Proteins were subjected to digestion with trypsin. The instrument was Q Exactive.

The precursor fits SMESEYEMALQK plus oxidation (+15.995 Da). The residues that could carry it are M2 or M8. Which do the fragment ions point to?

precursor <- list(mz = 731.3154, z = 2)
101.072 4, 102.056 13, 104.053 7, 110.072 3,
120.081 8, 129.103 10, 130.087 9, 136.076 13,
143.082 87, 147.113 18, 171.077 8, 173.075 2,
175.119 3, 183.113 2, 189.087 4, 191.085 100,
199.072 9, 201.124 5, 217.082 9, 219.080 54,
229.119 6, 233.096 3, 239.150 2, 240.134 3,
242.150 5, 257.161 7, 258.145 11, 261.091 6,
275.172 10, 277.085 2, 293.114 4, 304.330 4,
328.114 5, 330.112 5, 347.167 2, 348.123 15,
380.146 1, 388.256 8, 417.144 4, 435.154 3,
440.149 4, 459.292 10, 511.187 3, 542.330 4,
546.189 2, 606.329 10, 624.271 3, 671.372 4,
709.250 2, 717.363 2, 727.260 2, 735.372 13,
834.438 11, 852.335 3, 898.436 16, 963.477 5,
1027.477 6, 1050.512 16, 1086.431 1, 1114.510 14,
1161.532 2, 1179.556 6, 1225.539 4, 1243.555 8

The location is M8: SMESEYEM(ox)ALQK. The evidence from b2 at 219.080, b3 at 348.123 and y7 at 898.436 fits M8 and not M2.

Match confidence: 99%
Ion assignments: 101.072 [immonium Q], 102.056 [immonium E], 104.053 [immonium M], 129.103 [y1-H2O], 130.087 [y1-NH3], 136.076 [immonium Y], 147.113 [y1], 189.087 [int. ES-CO], 191.085 [a2], 199.072 [int. ES-H2O], 217.082 [int. ES], 219.080 [b2], 233.096 [int. ME-CO], 242.150 [int. LQ], 257.161 [y2-H2O], 258.145 [y2-NH3], 261.091 [int. ME], 275.172 [y2], 277.085 [int. EM(ox)], 293.114 [int. EY], 330.112 [b3-H2O], 348.123 [b3], 380.146 [int. SEY], 388.256 [y3], 417.144 [b4-H2O], 435.154 [b4], 440.149 [int. YEM(ox)], 459.292 [y4], 511.187 [int. YEM(ox)A], 542.330 [y5-CH4SO], 546.189 [b5-H2O], 606.329 [y5], 671.372 [y6-CH4SO], 709.250 [b6-H2O], 717.363 [y6-H2O], 727.260 [b6], 735.372 [y6], 834.438 [y7-CH4SO], 898.436 [y7], 963.477 [y8-CH4SO], 1027.477 [y8], 1050.512 [y9-CH4SO], 1114.510 [y9], 1179.556 [y10-CH4SO], 1225.539 [y10-H2O], 1243.555 [y10]